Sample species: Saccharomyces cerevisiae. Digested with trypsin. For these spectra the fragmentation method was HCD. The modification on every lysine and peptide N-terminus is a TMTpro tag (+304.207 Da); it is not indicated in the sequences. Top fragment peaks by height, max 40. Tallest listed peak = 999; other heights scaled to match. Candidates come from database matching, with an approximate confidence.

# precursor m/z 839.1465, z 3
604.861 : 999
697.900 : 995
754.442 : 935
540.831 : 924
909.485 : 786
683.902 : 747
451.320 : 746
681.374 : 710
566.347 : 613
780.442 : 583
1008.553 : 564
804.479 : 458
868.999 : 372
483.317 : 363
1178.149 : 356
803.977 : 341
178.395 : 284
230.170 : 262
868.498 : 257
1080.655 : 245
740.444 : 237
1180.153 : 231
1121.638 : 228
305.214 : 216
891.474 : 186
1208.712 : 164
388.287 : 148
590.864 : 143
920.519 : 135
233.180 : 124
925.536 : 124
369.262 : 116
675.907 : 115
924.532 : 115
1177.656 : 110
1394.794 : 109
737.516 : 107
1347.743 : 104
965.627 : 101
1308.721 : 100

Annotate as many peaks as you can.
451.320 y(1) | 566.347 y(2) | 681.374 y(3) | 780.442 y(4) | 909.485 y(5) | 1008.553 y(6) | 1121.638 y(7) | 737.516 b(1) | 369.262 b(1)²⁺ | 965.627 b(3) | 483.317 b(3)²⁺ | 1080.655 b(4) | 540.831 b(4)²⁺ | 1208.712 b(5) | 604.861 b(5)²⁺ | 1394.794 b(6) | 697.900 b(6)²⁺ | 754.442 b(7)²⁺ | 803.977 b(8)²⁺ | 868.498 b(9)²⁺ | 891.474 y(5)-H2O | 305.214 whole tag | 804.479 b(8)²⁺ iso1 | 868.999 b(9)²⁺ iso1

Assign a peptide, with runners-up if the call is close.
KLDDQWLVEVDDK 99%

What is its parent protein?
Regulator of ribosome biosynthesis (RRS1, Q08746), residues 153 to 165.

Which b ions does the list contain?
b1, b3, b4, b5, b6, b7, b8 and b9.

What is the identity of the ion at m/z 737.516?
The signal at m/z 737.516 is annotated b(1): the first residue (K), charge 1+.